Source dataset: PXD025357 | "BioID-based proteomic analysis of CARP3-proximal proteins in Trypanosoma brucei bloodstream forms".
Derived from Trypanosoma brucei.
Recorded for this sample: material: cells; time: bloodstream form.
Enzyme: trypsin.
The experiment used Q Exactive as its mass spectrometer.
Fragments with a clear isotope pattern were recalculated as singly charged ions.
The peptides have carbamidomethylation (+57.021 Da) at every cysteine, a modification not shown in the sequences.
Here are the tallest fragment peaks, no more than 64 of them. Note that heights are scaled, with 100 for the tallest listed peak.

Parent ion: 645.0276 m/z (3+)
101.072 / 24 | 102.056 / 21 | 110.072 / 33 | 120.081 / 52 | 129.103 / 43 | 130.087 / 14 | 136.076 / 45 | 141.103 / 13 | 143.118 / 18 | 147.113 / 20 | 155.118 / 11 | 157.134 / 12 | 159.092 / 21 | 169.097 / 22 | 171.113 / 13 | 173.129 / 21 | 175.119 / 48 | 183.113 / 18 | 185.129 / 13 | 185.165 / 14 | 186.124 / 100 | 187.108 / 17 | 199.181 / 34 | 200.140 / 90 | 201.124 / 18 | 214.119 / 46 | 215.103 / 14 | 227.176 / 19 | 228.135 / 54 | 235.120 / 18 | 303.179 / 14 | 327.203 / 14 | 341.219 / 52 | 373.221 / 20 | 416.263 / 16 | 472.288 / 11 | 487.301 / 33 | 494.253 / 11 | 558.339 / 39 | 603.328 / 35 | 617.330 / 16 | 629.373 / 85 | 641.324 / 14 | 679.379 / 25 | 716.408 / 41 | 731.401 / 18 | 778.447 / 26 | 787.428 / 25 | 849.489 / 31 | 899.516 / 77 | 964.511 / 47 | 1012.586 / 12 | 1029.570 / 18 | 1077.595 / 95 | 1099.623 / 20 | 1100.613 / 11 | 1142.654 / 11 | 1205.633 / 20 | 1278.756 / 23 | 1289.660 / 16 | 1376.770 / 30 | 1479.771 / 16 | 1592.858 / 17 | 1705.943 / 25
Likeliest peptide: NLILWGHSIGGGVAAALAGR (prob. 99%)
Modifications: none
Monoisotopic mass: 1932.0694 Da
Intensity explained: 53%
Bonds covered: 13 of 19
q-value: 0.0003
Protein's organism: Trypanosoma brucei
Neutral mass: 1932.061 Da
Order taken from the database: N1-L2, W5-H7, A18-G19
Peak labels:
y1: 175.119
y3: 303.179
y4: 416.263
y5: 487.301
y6: 558.339
y7: 629.373
y11: 899.516
y12: 1012.586
y13: 1099.623
y16: 1479.771
y17: 1592.858
y18: 1705.943
b2: 228.135
b3: 341.219
b12: 1205.633
b12^2: 603.328
y16-H2O^2: 731.401
b14-H2O^2: 679.379
a2: 200.140
int. IG-CO: 143.118
int. AL-CO: 157.134
int. IG: 171.113
int. SI-CO: 173.129
int. SI-H2O: 183.113
int. AL: 185.129
int. LI-CO: 199.181
int. SI: 201.124
int. GGV: 214.119
int. LI: 227.176
int. AAAL: 327.203
int. LWGH: 494.253
immonium H: 110.072
immonium W: 159.092